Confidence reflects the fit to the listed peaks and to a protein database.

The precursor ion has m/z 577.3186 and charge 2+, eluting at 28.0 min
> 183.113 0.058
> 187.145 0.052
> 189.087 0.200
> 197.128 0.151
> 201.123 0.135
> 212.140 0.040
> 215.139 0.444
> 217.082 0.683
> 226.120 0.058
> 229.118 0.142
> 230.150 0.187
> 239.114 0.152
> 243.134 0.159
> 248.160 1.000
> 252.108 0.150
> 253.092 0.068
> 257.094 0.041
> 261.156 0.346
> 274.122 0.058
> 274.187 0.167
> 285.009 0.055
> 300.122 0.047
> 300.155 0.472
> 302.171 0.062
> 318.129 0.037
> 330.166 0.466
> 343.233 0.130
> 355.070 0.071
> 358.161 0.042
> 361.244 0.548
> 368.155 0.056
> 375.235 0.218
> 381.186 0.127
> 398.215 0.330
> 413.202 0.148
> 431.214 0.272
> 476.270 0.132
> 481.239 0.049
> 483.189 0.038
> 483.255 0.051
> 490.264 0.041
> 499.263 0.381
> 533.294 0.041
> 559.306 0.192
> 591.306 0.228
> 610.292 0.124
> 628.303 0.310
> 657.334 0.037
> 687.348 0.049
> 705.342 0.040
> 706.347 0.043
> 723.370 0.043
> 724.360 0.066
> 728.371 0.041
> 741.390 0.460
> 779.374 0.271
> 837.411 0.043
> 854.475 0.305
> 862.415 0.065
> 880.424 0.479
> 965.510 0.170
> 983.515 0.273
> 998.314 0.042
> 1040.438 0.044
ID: AVELLETHNK
Match confidence: very likely
Close rivals: none found
Formula: C50H84N14O17
Calculated monoisotopic mass: 1152.6139 Da
Mass error: +7.6 ppm
Backbone bonds with an ion: 7 of 9
Order not shown by the fragments: A1-V2, N9-K10
Matched peaks: 261.156 (y2); 300.155 (b3); 368.155 (ETH internal); 381.186 (y3-NH3); 398.215 (y3); 481.239 (LETH internal); 483.255 (y8-H2O++); 499.263 (y4); 610.292 (y5-H2O); 628.303 (y5); 724.360 (y6-NH3); 741.390 (y6); 854.475 (y7); 965.510 (y8-H2O); 983.515 (y8)
Likely also present: LC[Carbamidomethyl]TGMTDTVR/2 at m/z 577.27, with 274.122 (b2); 274.187 (y2); 375.235 (y3); 490.264 (y4); 591.306 (y5); 779.374 (y7); 880.424 (y8)

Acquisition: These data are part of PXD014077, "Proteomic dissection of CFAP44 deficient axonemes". Sample origin: Leishmania mexicana MHOM/GT/2001/U1103. Experimental condition: strain: MHOM/GT/2001/U1103 Cas9 T7; material: flagellar skeletons (axonemes) of promastigotes; genotype: parental (Cas9 T7); extract: detergent- and salt-insoluble flagellar skeleton fraction. Proteins were proteolysed with trypsin. Mass spectrometer: Q Exactive. Fragmentation method: HCD.